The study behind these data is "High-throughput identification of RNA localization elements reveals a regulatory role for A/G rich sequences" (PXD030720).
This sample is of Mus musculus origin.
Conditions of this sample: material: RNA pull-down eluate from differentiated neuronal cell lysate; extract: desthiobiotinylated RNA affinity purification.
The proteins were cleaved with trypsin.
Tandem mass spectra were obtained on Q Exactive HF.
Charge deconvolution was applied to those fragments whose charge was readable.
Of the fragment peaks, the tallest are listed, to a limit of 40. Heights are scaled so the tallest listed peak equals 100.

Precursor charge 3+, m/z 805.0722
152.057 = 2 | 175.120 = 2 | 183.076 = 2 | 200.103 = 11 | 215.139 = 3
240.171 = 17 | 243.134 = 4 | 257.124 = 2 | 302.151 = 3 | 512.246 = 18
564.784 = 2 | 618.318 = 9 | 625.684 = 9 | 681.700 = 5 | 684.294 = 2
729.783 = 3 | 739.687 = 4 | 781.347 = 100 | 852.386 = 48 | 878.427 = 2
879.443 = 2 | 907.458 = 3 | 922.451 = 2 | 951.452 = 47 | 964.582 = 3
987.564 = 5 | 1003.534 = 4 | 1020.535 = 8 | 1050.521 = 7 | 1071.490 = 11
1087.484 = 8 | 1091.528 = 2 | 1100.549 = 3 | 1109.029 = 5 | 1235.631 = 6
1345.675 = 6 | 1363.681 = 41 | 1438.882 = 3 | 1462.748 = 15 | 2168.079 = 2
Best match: ELLEDHGLLSGAQVVAPGDSYSR (99%)
PTMs: none; Elemental formula: C104H165N29O37; Monoisotopic mass: 2412.1921 Da; Precursor error: +1.1 ppm; Explained intensity: 77%; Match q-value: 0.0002; Measured neutral mass: 2412.195 Da
Marked peaks:
mz,ion
175.120,y1
200.103,int. AQ
215.139,a2
243.134,b2
257.124,int. GAQ
512.246,y4
618.318,b12++
684.294,y6
781.347,y7
852.386,y8
907.458,b8
951.452,y9
1020.535,b9
1050.521,y10
1235.631,b12
1345.675,b13-H2O
1363.681,b13
1462.748,b14